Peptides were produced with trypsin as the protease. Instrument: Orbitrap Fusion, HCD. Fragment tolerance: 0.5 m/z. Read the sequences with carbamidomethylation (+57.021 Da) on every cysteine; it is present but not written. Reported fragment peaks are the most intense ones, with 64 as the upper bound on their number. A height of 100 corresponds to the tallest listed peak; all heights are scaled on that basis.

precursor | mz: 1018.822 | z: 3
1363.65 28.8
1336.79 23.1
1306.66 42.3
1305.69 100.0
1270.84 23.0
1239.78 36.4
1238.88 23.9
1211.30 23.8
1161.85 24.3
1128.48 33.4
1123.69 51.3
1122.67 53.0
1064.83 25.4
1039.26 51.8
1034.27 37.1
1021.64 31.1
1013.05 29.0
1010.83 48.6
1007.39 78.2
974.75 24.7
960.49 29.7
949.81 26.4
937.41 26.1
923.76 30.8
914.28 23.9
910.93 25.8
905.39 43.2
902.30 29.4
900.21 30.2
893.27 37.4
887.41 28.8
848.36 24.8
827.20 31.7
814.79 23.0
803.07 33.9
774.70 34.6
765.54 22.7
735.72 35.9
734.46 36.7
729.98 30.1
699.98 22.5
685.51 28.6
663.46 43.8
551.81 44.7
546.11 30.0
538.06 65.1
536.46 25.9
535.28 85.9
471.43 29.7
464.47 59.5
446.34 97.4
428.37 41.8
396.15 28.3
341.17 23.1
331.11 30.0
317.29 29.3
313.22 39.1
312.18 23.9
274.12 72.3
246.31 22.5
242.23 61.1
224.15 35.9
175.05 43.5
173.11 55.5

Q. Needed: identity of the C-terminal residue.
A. R = arginine.

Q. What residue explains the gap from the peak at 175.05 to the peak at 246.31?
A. A residue mass of 71.04, that of alanine (A), matches the observed gap of 71.26.

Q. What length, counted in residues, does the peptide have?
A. 29 amino acid residues.

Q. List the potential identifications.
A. {"ATSADPSGNLSFEKEALTLDCLAQAM(ox)AAR": "99%"}

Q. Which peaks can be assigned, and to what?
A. [(175.05, "y1"), (246.31, "y2"), (317.29, "y3"), (464.47, "y4"), (535.28, "y5"), (663.46, "y6"), (734.46, "y7"), (1007.39, "y9"), (1122.67, "y10"), (1336.79, "y12"), (685.51, "y18+++"), (173.11, "b2"), (331.11, "b4"), (914.28, "b10"), (910.93, "b18++"), (242.23, "b3-H2O"), (313.22, "b4-H2O"), (446.34, "b5 or y4-H2O"), (1013.05, "precursor-H2O+++"), (536.46, "y5 M+1")]